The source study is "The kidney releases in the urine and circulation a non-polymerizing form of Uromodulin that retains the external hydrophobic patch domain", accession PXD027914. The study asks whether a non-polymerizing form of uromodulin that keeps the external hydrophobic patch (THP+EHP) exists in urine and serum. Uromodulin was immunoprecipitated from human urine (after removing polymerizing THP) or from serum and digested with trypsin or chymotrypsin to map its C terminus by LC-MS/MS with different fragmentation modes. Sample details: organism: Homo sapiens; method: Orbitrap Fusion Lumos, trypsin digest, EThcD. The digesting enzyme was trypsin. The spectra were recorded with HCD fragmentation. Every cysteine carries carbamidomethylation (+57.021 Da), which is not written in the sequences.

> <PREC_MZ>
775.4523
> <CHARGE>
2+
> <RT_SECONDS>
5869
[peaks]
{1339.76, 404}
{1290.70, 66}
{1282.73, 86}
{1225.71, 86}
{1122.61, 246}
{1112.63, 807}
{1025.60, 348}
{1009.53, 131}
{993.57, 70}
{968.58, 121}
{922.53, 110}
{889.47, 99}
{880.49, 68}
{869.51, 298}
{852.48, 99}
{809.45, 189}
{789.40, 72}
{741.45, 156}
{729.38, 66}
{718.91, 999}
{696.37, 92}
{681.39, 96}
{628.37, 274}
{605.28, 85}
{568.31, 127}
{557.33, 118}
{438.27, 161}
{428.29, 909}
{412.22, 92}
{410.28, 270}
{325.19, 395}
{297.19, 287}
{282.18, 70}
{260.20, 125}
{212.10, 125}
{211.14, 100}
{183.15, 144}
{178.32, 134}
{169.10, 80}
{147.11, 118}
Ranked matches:
* LPGGISGVQIAEPALK (50%)
* LPGGISGVQIAEPAIK (50%)
Leucine and isoleucine cannot be told apart here.
Precursor neutral mass: 1548.890 Da
Fragment assignments under the best match: y1+ = 147.11, internal PA = 169.10, a2+ = 183.15, b2+ = 211.14, internal PGG = 212.10, y2+ = 260.20, internal PAL = 282.18, a4+ = 297.19, b4+ = 325.19, y4-H2O+ = 410.28, internal PGGIS = 412.22, y4+ = 428.29, b5+ = 438.27, y5+ = 557.33, y6+ = 628.37, b8+ = 681.39, y15++ = 718.91, y7+ = 741.45, b9+ = 809.45, y8-NH3+ = 852.48, y8+ = 869.51, b10+ = 922.53, y9+ = 968.58, b11+ = 993.57, y10+ = 1025.60, y11+ = 1112.63, b12+ = 1122.61, y12+ = 1225.71, y13+ = 1282.73, b14+ = 1290.70, y14+ = 1339.76